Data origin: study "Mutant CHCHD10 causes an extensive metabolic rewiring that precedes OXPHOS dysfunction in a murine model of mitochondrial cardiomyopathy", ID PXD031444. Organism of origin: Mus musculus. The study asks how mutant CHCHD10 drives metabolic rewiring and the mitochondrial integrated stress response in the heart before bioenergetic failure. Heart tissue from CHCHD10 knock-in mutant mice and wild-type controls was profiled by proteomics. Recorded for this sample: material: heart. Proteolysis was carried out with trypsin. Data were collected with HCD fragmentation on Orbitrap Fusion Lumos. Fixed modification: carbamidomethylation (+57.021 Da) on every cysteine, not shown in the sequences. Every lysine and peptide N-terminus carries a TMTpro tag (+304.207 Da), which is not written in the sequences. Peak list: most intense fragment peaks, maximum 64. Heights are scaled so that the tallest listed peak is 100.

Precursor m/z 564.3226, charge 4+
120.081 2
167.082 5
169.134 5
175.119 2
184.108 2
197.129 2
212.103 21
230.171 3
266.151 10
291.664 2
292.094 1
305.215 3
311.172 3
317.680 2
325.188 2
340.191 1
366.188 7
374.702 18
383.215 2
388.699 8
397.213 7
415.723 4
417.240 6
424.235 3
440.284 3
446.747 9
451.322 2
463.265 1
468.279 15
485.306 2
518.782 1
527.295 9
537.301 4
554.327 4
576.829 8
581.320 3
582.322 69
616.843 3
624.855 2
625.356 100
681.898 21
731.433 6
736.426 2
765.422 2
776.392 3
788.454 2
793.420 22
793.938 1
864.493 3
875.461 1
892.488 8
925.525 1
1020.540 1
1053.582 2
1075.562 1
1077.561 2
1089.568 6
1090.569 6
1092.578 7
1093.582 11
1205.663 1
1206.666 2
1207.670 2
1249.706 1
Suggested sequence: YNPNVLPVQCTGKR (prob. 99%)
PTMs: only the fixed ones; Elemental formula: C87[13C]14H166N24[15N]4O27S; Calculated mass: 2253.2549 Da; Error: +2.8 ppm; Explained intensity: 70%; Source protein: Sodium/potassium-transporting ATPase subunit beta-1 (Atp1b1, P14094); Protein positions: 205-218; Taxon: Mus musculus
Fragment assignments:
169.134	internal PV-CO
175.119	y1
184.108	internal NP-CO
197.129	internal PV
212.103	internal NP
305.215	tag ion
311.172	internal PNV
325.188	internal PVQ
417.240	y8^3+
440.284	a1
463.265	y5^2+
468.279	b1
518.782	y6-NH3^2+
527.295	y6^2+
554.327	a2
576.829	y7^2+
582.322	b2
616.843	y8-NH3^2+
625.356	y8^2+
681.898	y9^2+
731.433	y10^2+
765.422	a4
776.392	b4-NH3
788.454	y11^2+
793.420	b4
864.493	a5
875.461	b5-NH3
892.488	b5
925.525	y5
1053.582	y6
1249.706	y8